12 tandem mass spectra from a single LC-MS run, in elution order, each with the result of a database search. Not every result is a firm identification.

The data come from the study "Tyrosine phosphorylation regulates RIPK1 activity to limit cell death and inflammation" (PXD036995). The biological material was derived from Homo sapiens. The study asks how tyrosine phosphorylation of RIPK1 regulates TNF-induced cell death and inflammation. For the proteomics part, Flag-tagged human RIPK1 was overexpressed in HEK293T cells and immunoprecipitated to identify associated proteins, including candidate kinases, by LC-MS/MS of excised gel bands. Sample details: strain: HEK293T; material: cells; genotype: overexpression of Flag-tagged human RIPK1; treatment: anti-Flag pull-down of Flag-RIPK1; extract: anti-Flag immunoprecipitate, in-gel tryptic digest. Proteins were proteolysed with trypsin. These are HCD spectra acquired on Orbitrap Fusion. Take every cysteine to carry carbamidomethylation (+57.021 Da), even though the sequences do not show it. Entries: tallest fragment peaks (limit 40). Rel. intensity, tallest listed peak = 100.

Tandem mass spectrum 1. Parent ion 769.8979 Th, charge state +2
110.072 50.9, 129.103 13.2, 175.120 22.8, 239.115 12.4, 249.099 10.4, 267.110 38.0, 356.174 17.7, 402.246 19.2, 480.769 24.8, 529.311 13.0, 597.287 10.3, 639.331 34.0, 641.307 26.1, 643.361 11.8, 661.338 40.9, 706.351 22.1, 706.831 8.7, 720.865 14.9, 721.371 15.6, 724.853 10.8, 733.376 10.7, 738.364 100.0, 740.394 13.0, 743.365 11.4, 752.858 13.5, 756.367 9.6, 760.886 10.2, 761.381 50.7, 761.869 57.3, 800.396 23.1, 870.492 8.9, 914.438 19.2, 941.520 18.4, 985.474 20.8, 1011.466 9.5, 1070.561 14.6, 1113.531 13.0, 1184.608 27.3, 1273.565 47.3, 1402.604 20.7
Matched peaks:
175.12	y1
733.38	b6
661.34	y6-NH3
760.89	precursor-H2O++
761.38	precursor-NH3++
110.07	imm. H
Rank 1: RNPHEVQPAYATR
ID confidence: toss-up
Other candidates: KSLNSIEFRECR (long shot)
Another sequence also explains some of the peaks.

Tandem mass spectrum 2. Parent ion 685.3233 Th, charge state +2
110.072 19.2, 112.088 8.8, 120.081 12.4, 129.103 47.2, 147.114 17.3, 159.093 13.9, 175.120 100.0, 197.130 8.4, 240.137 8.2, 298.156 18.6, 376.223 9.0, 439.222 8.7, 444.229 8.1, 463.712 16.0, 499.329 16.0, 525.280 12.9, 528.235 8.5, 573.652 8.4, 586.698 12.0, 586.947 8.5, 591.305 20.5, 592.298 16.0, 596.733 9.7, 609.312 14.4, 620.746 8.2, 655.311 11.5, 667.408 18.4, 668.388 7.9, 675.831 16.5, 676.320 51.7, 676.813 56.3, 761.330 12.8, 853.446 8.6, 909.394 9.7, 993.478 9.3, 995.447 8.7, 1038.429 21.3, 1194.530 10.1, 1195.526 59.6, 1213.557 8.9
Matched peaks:
175.12	y1
609.31	y4
463.71	y7++
528.24	y8++
444.23	b3
761.33	b6
1195.53	b9
591.31	y4-H2O
909.39	y7-NH3
1038.43	y8-NH3
298.16	b2-NH3
676.32	precursor-H2O++
676.81	precursor-NH3++
112.09	imm. R-NH3
159.09	imm. W
Rank 1: WKEMADRYDR
ID confidence: very likely
Chemical formula: C59H88N18O18S | Calculated mass: 1368.6245 Da | Error: +5.5 ppm | Cleavages seen: 4 of 9

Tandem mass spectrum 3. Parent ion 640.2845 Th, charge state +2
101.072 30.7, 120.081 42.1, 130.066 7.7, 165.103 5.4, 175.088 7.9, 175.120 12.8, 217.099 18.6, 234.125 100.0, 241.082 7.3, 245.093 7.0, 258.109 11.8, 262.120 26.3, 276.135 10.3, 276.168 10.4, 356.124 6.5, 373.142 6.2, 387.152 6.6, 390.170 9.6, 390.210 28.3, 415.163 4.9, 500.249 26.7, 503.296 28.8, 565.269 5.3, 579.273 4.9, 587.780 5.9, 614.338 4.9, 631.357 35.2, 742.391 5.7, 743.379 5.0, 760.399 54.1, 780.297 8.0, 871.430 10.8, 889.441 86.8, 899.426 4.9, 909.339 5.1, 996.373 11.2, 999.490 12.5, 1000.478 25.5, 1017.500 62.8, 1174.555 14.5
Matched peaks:
175.12	y1
780.30	y6
909.34	y7
996.37	y8
Rank 1: LGLSESDENCR
ID confidence: very likely
Chemical formula: C49H82N16O22S | Calculated mass: 1278.5510 Da | Error: +2.7 ppm | Cleavages seen: 4 of 10
Likely also present: NFQEEQINTR/2 at m/z 639.81, with b2 262.12, y2 276.17, y3 390.21, y4 503.30, y5 631.36, y6 760.40, y7 889.44, y8 1017.50

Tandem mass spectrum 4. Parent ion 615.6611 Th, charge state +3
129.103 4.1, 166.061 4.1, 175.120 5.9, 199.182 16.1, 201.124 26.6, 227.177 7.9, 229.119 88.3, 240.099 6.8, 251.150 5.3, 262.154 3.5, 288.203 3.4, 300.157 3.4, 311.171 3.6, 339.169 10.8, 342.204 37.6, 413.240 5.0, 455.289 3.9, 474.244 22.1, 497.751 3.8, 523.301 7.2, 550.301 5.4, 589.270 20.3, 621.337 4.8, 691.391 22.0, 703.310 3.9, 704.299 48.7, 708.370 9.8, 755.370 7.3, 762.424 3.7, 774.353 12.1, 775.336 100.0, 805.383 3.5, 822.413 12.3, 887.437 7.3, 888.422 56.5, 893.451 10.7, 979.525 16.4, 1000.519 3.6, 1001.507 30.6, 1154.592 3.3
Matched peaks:
175.12	y1
523.30	y5
262.15	y5++
691.39	y7
762.42	y8
755.37	b7
1154.59	b12
497.75	b10-H2O++
Rank 1: LRPDGSEVASAAPAPGPPR
ID confidence: very likely
Chemical formula: C79H129N25O26 | Calculated mass: 1843.9541 Da | Error: +4.0 ppm | Cleavages seen: 5 of 18
Likely also present: VEIIANDQGNR/2 at m/z 614.82, with b2 229.12, b3 342.20, b4 455.29, y4 474.24, y5 589.27, y6 703.31, y7 774.35, y8 887.44, y9 1000.52

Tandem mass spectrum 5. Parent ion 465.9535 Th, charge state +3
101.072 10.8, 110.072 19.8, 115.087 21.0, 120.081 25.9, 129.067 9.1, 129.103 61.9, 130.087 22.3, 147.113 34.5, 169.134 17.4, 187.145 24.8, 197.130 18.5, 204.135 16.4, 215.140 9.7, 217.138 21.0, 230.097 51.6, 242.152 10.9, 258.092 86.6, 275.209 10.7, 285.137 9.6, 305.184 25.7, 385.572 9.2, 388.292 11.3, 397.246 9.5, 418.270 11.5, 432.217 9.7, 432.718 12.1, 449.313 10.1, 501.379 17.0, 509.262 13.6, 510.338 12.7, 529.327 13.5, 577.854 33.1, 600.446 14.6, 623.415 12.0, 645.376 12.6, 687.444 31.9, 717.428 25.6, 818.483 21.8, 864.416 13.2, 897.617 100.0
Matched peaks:
147.11	y1
275.21	y2
388.29	y3
501.38	y4
600.45	y5
897.62	y8
449.31	y8++
529.33	y9++
577.85	y10++
385.57	y10+++
129.07	b2
242.15	b3
129.10	y1-H2O
130.09	y1-NH3
101.07	a2
397.25	internal-PTVV
623.42	internal-PTVVLL
Rank 1: AGIPCPTVVLLKK
ID confidence: near certain
Chemical formula: C64H114N16O16S | Calculated mass: 1394.8319 Da | Error: +4.8 ppm | Cleavages seen: 9 of 12

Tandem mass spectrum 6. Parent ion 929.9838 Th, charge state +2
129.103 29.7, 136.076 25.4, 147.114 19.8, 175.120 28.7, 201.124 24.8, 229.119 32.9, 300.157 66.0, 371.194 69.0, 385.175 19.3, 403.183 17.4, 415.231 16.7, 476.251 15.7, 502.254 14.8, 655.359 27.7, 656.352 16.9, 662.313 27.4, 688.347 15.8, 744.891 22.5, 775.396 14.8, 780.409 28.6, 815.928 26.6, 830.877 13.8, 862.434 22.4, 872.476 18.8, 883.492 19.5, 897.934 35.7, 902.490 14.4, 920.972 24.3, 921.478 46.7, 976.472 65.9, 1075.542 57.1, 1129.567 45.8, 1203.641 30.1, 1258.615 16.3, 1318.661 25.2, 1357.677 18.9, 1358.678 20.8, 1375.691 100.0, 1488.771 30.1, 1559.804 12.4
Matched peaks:
175.12	y1
476.25	y4
662.31	y6
775.40	y7
862.43	y8
976.47	y9
1075.54	y10
1203.64	y11
1318.66	y12
1375.69	y13
688.35	y13++
1488.77	y14
744.89	y14++
1559.80	y15
780.41	y15++
815.93	y16++
872.48	y17++
229.12	b2
300.16	b3
371.19	b4
883.49	b9
1357.68	y13-H2O
201.12	a2
920.97	precursor-H2O++
921.48	precursor-NH3++
1358.68	y13-H2O iso1
Rank 1: DLAALGDKVNSLGETAER
ID confidence: near certain
Chemical formula: C77H131N23O30 | Calculated mass: 1857.9432 Da | Error: +5.3 ppm | Cleavages seen: 14 of 17

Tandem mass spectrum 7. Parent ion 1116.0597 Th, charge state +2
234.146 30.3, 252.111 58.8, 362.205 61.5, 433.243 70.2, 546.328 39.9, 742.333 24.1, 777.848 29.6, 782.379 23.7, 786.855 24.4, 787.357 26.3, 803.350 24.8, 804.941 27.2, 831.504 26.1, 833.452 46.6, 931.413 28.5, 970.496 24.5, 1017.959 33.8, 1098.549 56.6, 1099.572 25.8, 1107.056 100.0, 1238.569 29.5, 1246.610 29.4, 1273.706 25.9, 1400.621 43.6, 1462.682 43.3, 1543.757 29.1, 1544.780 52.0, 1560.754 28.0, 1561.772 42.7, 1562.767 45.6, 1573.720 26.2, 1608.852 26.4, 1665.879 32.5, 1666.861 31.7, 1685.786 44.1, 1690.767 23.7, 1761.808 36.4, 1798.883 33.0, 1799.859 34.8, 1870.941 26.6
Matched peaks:
362.21	y3
433.24	y4
546.33	y5
831.50	y8
1273.71	y12
1608.85	y15
804.94	y15++
1665.88	y16
833.45	y16++
1400.62	b12
786.86	b14++
1685.79	b15
1798.88	b16
803.35	b7-H2O
742.33	b13-H2O++
777.85	b14-H2O++
1107.06	precursor-H2O++
787.36	b14++ iso1
Rank 1: EYCLGPTHEEAITALIASQK
ID confidence: very likely
Chemical formula: C97H155N25O33S | Calculated mass: 2230.0940 Da | Error: +4.9 ppm | Cleavages seen: 8 of 19

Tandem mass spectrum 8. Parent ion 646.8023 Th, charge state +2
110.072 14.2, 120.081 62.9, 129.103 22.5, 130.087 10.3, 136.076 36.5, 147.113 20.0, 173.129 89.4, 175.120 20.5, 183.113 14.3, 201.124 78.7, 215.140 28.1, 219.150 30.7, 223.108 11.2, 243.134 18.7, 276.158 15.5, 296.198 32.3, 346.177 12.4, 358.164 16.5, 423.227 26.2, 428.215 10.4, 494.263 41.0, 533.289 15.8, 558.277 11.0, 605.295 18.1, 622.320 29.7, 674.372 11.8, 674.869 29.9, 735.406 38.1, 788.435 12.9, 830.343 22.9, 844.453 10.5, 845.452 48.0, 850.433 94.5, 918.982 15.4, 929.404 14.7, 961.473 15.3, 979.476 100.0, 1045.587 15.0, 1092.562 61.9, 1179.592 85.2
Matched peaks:
147.11	y1
276.16	y2
830.34	y6
929.40	y7
129.10	y1-H2O
130.09	y1-NH3
346.18	b3-H2O
223.11	a2
136.08	imm. Y
Rank 1: YSLVMEYMEK
ID confidence: very likely
Chemical formula: C58H89N11O18S2 | Calculated mass: 1291.5828 Da | Error: +5.6 ppm | Cleavages seen: 4 of 9
Likely also present: ISLEDIQAFEK/2 at m/z 646.84, with b2 201.12, y3 423.23, y4 494.26, b5 558.28, y5 622.32, y6 735.41, y7 850.43, y8 979.48, y9 1092.56, y10 1179.59

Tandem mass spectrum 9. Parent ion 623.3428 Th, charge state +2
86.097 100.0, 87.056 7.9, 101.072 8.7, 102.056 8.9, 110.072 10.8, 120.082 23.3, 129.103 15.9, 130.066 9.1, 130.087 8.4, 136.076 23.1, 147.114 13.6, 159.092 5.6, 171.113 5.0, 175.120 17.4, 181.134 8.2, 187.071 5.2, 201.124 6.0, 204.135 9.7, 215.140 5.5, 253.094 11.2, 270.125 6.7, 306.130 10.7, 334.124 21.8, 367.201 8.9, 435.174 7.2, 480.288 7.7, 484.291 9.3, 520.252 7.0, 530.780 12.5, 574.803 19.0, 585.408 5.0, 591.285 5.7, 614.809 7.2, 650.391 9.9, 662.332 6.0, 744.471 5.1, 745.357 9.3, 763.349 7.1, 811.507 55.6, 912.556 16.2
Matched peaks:
175.12	y1
585.41	y5
811.51	y7
912.56	y8
334.12	b2
435.17	b3
270.13	b2-CH4SO
306.13	a2
86.10	imm. L/I
102.06	imm. E
159.09	imm. W
Rank 1: M(ox)WTPELAILR
ID confidence: very likely
Chemical formula: C57H92N14O15S | Calculated mass: 1244.6587 Da | Error: +9.9 ppm | Cleavages seen: 4 of 9

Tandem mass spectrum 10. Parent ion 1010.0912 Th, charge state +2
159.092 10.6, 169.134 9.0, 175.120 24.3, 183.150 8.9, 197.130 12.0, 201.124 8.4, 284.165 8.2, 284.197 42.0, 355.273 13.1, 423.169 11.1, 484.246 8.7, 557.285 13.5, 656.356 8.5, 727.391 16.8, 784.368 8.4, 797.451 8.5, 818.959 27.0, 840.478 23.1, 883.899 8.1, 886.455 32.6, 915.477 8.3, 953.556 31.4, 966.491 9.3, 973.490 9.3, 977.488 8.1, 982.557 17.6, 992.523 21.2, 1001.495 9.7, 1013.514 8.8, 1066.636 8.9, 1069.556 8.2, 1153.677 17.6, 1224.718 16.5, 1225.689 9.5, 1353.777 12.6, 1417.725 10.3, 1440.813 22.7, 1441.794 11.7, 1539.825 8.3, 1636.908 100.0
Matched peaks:
175.12	y1
557.29	y5
656.36	y6
727.39	y7
840.48	y8
953.56	y9
1066.64	y10
1153.68	y11
1224.72	y12
1353.78	y13
1440.81	y14
1539.83	y15
1636.91	y16
818.96	y16++
284.20	b3
169.13	internal-VP-CO
197.13	internal-VP
201.12	internal-SI
484.25	internal-PVSEA
Rank 1: LGLVPVSEASIIIAVSSAHR
ID confidence: near certain
Chemical formula: C90H155N25O27 | Calculated mass: 2018.1524 Da | Error: +7.6 ppm | Cleavages seen: 14 of 19

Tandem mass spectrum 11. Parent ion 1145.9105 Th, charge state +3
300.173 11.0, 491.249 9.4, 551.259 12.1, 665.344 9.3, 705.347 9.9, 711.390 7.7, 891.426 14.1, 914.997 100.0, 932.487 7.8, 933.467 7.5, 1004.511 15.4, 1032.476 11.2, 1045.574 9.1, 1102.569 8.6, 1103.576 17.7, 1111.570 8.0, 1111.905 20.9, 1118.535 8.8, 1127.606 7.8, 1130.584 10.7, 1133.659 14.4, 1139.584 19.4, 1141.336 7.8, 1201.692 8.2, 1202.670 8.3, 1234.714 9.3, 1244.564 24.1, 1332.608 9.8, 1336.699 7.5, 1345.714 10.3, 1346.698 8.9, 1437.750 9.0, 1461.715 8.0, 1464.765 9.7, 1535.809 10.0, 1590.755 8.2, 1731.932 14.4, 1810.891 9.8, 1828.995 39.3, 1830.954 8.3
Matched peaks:
711.39	y6
1133.66	y10
1234.71	y11
1464.77	y13
1535.81	y14
1731.93	y16
1829.00	y17
915.00	y17++
933.47	b8
1332.61	b12-H2O
Rank 1: VIGQFECVCGLSWAPPVADDTPVLLAVQHEK
ID confidence: very likely
Chemical formula: C154H239N39O46S2 | Calculated mass: 3434.7003 Da | Error: +2.7 ppm | Cleavages seen: 8 of 30

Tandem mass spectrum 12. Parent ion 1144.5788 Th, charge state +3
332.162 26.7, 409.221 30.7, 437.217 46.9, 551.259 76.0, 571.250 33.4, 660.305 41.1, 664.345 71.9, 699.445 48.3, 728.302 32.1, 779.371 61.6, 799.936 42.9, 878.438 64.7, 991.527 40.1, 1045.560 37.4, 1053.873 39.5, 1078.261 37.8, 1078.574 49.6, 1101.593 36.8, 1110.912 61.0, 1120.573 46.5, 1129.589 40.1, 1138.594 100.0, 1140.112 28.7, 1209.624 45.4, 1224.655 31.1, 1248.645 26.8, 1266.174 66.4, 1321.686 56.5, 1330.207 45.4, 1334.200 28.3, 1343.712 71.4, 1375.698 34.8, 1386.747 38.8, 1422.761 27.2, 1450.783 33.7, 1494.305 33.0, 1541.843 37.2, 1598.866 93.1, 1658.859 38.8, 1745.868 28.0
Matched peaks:
699.45	y6
1541.84	y13
1598.87	y14
799.94	y14++
1101.59	y19++
1209.62	y21++
1266.17	y22++
1330.21	y23++
1386.75	y24++
1450.78	y26++
1494.31	y27++
660.31	b7
1343.71	b13
1321.69	y23-NH3++
571.25	b6-H2O
1138.59	precursor-H2O+++
332.16	internal-SPF
Rank 1: (ac)-ASPFSGALQLTDLDDFIGPSQECIKPVKVEK
ID confidence: very likely
Chemical formula: C153H243N37O50S | Calculated mass: 3430.7330 Da | Error: -5.4 ppm | Cleavages seen: 11 of 30